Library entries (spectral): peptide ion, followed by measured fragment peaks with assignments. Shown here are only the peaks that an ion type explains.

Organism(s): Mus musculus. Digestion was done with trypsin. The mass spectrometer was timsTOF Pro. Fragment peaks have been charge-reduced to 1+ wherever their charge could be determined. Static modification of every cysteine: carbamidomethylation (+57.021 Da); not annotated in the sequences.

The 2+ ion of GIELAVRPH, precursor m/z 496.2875
290.1699 <20> y5(2+), 300.1538 <40> b3, 314.1711 <20> int(ELA), 392.2016 <21> y3-NH3, 409.2281 <105> y3,
413.2367 <22> b4, 440.2939 <80> int(LAVR), 491.2713 <15> y4-NH3, 508.2971 <266> y4, 562.3099 <38> y5-NH3,
579.3353 <999> y5, 583.3425 <37> b6, 675.3906 <60> y6-NH3, 692.4183 <659> y6, 739.4459 <48> b7,
803.4470 <330> y7-H2O, 821.4601 <717> y7
Confidence: very high

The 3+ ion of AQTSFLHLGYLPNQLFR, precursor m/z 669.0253
301.1490 <50> b3, 322.1843 <27> y2, 444.2561 <26> y7(2+), 563.3304 <25> y4, 677.3721 <147> y5,
735.9154 <30> y12(2+), 757.3904 <37> y6-NH3, 767.3843 <32> b7-H2O, 774.4244 <679> y6, 785.4008 <25> b7,
852.9620 <99> y14(2+), 887.5062 <40> y7, 959.0023 <58> y16-NH3(2+), 1100.5485 <68> b10-H2O, 1107.5873 <101> y9,
1118.5707 <26> b10, 1213.6144 <49> b11-H2O, 1220.6741 <51> y10, 1617.8877 <125> y13, 1787.9434 <94> y15-H2O,
1805.9652 <999> y15, 1916.0140 <102> y16-H2O
Confidence: very high

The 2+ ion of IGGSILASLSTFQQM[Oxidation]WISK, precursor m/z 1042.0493
297.1539 <138> b4-H2O, 315.1651 <118> b4, 347.2266 <65> y3, 400.2535 <112> a5, 410.2391 <170> b5-H2O,
428.2485 <254> b5, 541.3285 <126> b6, 594.3635 <161> b7-H2O, 612.3674 <151> b7, 680.3400 <43> y5,
681.3934 <153> b8-H2O, 699.3936 <100> b8, 784.4890 <61> a9, 794.4757 <217> b9-H2O, 808.3962 <130> y6,
812.4885 <38> b9, 872.4631 <46> y7-CH4SO, 899.5231 <53> b10, 936.4589 <215> y7, 982.5610 <65> b11-H2O,
1033.0378 <63> precursor-H2O(2+), 1033.5521 <42> precursor-NH3(2+), 1083.5306 <106> y8, 1120.5793 <36> y9-CH4SO, 1184.5779 <37> y9,
1253.5963 <42> y10-H2O, 1271.6101 <177> y10, 1471.7247 <96> y12, 1970.0105 <57> y18, 2083.0852 <999> precursor
Confidence: high